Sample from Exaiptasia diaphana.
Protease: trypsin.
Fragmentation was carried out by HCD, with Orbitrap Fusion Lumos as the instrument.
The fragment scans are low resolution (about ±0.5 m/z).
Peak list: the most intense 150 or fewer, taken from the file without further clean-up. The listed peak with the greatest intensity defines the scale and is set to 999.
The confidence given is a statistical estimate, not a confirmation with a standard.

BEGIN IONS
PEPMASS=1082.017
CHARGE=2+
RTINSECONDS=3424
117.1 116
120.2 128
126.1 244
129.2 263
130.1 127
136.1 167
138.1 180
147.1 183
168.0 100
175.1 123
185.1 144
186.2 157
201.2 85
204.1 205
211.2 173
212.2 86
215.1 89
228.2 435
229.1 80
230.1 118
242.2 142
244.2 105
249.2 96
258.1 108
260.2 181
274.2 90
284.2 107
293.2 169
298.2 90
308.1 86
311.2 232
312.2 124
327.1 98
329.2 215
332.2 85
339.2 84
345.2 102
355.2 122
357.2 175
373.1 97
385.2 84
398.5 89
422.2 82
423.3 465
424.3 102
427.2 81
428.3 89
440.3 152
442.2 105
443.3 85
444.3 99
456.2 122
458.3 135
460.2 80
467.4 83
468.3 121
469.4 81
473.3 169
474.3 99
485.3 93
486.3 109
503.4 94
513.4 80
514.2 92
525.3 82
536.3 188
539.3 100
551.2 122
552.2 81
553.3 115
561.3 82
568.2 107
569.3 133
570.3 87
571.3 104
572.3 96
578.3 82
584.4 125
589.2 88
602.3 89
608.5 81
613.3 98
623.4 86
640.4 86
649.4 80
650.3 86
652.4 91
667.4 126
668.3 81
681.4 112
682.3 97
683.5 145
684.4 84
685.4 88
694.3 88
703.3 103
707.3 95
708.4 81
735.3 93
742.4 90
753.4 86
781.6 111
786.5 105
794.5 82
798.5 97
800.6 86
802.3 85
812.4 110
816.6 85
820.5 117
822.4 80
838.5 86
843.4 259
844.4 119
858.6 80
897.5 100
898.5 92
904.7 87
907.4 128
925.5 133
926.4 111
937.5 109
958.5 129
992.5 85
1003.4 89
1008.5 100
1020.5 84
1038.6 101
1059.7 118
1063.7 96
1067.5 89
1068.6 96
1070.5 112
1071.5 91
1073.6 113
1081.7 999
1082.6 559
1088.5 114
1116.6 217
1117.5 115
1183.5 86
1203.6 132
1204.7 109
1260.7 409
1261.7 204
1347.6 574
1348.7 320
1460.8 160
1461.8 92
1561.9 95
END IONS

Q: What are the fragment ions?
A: 147.1 [y1 +K], 260.2 [y2 +L], 423.3 [y3 +Y], 536.3 [y4 +I], 683.5 [y5 +F], 843.4 [y6 +C(+57.02)], 958.5 [y7 +D], 1116.6 [y9 +GT], 1203.6 [y10 +S], 1260.7 [y11 +G], 1347.6 [y12 +S], 1460.8 [y13 +L], 1561.9 [y14 +T], 781.6 [y14^2], 228.2 [b2 +VQ], 329.2 [b3 +T], 444.3 [b4 +D], 602.3 [b6 +GT], 703.3 [b7 +T], 816.6 [b8 +L], 129.2 [y1-H2O], 242.2 [y2-H2O], 211.2 [b2-NH3], 311.2 [b3-H2O], 427.2 [b4-NH3], 584.4 [b6-H2O], 685.4 [b7-H2O], 798.5 [b8-H2O], 473.3 [a5], 120.2 [Imm-F], 136.1 [Imm-Y], 424.3 [y3 M+1], 684.4 [y5 M+1], 844.4 [y6 M+1], 1117.5 [y9 M+1], 1204.7 [y10 M+1], 1261.7 [y11 M+1], 1348.7 [y12 M+1], 1461.8 [y13 M+1]

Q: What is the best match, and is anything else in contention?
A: VQTDGTTLSGSGTDC(+57.02)FIYLK (almost certain, 99%)

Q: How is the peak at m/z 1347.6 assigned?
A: You are looking at y12 at m/z 1347.6, which corresponds to the last 12 residues (SGSGTDCFIYLK), charge 1+.